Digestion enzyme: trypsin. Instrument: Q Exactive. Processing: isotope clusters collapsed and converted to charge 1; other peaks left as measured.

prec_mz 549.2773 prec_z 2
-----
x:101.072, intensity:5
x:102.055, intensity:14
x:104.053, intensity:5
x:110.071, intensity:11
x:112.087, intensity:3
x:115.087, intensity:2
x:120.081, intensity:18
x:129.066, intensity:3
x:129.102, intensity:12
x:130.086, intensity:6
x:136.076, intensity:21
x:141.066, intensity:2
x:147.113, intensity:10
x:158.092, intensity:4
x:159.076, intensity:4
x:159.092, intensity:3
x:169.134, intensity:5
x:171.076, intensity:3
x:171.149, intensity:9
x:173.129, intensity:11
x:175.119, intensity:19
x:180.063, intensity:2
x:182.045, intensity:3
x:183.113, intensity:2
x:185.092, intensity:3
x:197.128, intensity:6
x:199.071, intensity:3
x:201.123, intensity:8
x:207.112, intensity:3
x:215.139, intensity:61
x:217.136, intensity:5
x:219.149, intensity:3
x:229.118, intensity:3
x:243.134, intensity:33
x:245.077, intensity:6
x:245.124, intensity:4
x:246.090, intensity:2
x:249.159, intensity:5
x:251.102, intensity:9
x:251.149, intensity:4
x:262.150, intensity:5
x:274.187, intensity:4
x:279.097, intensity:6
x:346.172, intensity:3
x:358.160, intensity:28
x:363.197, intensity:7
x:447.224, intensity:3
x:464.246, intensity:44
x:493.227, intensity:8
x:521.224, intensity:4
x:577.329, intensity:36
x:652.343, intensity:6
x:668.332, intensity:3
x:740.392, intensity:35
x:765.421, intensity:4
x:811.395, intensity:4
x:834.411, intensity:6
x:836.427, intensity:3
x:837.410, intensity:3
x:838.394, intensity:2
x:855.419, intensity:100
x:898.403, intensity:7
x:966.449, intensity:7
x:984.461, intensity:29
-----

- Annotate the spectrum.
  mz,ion
175.119,y(1)+ +R
262.150,y(2)+ +S
363.197,y(3)+ +T
464.246,y(4)+ +T
577.329,y(5)+ +I
740.392,y(6)+ +Y
855.419,y(7)+ +D
984.461,y(8)+ +E
243.134,b(2)+ +LE
358.160,b(3)+ +D
521.224,b(4)+ +Y
158.092,y(1)-NH3+
245.124,y(2)-NH3+
346.172,y(3)-NH3+
447.224,y(4)-NH3+
837.410,y(7)-H2O+
838.394,y(7)-NH3+
966.449,y(8)-H2O+
215.139,a(2)+
493.227,a(4)+
245.077,int(ED)
251.102,int(DY-CO)
279.097,int(DY)
102.055,Imm-E
112.087,Imm-R-NH3
136.076,Imm-Y

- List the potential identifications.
  - LEDYITTSR | 0.99

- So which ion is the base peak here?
  It is y(7)+ at m/z 855.419: the last 7 residues (DYITTSR), charge 1+.

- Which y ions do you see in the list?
  y1, y2, y3, y4, y5, y6, y7 and y8.

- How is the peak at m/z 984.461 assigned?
  Peak at m/z 984.461, assigned y(8)+: the last 8 residues (EDYITTSR), charge 1+.

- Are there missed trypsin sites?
  No missed sites.